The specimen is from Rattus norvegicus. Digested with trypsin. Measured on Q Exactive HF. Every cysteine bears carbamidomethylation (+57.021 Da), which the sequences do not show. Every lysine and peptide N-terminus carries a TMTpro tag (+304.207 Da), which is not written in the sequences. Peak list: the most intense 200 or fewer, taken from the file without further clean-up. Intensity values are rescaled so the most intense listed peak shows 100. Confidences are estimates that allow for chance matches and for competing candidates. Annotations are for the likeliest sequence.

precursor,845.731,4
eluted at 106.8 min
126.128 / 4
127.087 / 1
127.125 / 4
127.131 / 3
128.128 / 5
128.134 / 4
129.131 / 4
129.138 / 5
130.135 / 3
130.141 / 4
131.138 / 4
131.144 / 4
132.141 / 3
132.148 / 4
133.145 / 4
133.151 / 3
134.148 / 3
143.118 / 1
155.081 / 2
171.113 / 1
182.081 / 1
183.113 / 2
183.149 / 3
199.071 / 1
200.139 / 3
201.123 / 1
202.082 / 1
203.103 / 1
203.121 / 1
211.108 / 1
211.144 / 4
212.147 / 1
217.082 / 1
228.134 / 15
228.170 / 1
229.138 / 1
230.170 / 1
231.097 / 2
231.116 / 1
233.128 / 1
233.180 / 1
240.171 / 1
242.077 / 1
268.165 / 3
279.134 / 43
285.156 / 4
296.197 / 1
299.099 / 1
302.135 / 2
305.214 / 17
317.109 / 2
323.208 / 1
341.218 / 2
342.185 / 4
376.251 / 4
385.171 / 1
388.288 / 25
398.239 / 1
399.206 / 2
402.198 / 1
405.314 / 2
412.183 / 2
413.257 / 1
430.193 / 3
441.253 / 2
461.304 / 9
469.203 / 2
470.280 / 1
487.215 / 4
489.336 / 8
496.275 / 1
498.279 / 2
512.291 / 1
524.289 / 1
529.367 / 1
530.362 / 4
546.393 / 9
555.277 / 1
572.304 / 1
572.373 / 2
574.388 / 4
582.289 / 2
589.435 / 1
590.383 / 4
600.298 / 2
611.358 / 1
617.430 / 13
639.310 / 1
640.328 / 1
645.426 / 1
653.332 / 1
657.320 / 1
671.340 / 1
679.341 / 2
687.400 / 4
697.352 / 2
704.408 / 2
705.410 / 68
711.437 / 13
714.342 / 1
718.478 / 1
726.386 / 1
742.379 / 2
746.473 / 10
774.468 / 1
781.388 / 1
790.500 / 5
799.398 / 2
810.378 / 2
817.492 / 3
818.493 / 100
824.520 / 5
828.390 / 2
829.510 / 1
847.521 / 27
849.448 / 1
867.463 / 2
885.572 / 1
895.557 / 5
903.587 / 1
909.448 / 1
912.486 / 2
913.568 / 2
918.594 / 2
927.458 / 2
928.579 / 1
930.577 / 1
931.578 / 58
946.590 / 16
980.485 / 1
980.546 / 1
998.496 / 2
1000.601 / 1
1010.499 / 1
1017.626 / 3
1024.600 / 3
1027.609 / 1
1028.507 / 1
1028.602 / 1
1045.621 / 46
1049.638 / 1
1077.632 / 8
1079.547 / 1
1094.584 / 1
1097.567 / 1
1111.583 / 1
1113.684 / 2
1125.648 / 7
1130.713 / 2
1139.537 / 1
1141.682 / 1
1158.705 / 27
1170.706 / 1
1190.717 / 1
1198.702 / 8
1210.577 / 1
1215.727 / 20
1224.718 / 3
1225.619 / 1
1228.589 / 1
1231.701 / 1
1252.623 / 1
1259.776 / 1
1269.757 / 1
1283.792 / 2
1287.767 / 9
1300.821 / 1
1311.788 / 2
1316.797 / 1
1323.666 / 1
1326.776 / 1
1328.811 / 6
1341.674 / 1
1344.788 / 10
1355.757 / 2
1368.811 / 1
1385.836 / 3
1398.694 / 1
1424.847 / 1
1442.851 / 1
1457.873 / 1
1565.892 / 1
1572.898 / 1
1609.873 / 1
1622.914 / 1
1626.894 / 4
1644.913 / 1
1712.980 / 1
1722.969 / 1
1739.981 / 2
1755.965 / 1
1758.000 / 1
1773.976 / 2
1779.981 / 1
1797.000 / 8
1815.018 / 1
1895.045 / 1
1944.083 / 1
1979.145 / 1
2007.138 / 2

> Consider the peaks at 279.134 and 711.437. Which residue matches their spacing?
The step is 432.303; lysine (K) with a TMTpro tag has residue mass 432.302 and matches it.

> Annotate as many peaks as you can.
y1 +Y 182.081, y2 +P 279.134, y3 +K 711.437, y4 +L 824.520, y5 +A 895.557, y6 +E 1024.600, y7 +T 1125.648, y8 +V 1224.718, y9 +M 1355.757, y11 +PL 1565.892, y12 +G 1622.914, b1 +A 376.251, b2 +I 489.336, b3 +T 590.383, b4 +D 705.410, b5 +I 818.493, b6 +I 931.578, b7 +N 1045.621, b8 +I 1158.705, b9 +G 1215.727, b10 +I 1328.811, b11 +G 1385.836, b12 +G 1442.851, b14 +SD 1644.913, b15 +L 1758.000, b16 +G 1815.018, b3-H2O 572.373, b4-H2O 687.400, b6-H2O 913.568, b7-H2O 1027.609, b7-NH3 1028.602, b8-NH3 1141.682, b9-NH3 1198.702, b10-NH3 1311.788, b11-NH3 1368.811, b12-H2O 1424.847, b14-H2O 1626.894, b15-H2O 1739.981, b16-H2O 1797.000, b17-NH3 1895.045, b18-H2O 2007.138, a5 790.500, a6 903.587, a7 1017.626, a8 1130.713, a10 1300.821, internal-GP-CO 127.087, internal-IG-CO 143.118, internal-GP 155.081, internal-IG 171.113, internal-VT-H2O 183.113, internal-PL-CO 183.149, internal-TD-H2O 199.071, internal-IN-CO 200.139, internal-VT 201.123, internal-GGS 202.082, internal-TE-CO 203.103, internal-MV-CO 203.121, internal-PL 211.144, internal-TD 217.082, internal-IN 228.134, internal-TE 231.097, internal-MV 231.116, internal-LGP 268.165, internal-NIG 285.156, internal-TEA 302.135, internal-GGSD 317.109, internal-IIN 341.218, internal-PLM 342.185, internal-INIG 398.239, internal-GPLM 399.206, internal-PLMV 441.253, internal-KP 530.362, internal-LK 546.393, internal-ALK 617.430, internal-PLMVTE 671.340, internal-EALK 746.473, cleaved tag 305.214, reporter ion 126.128, reporter ion 127.125, reporter ion 127.131, reporter ion 128.128, reporter ion 128.134, reporter ion 129.131, reporter ion 129.138, reporter ion 130.135, reporter ion 130.141, reporter ion 131.138, reporter ion 131.144, reporter ion 132.141, reporter ion 132.148, reporter ion 133.145, reporter ion 133.151, reporter ion 134.148, internal-PL 13C 212.147, internal-IN 13C 229.138

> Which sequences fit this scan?
AITDIINIGIGGSDLGPLMVTEALKPY, confident, 99%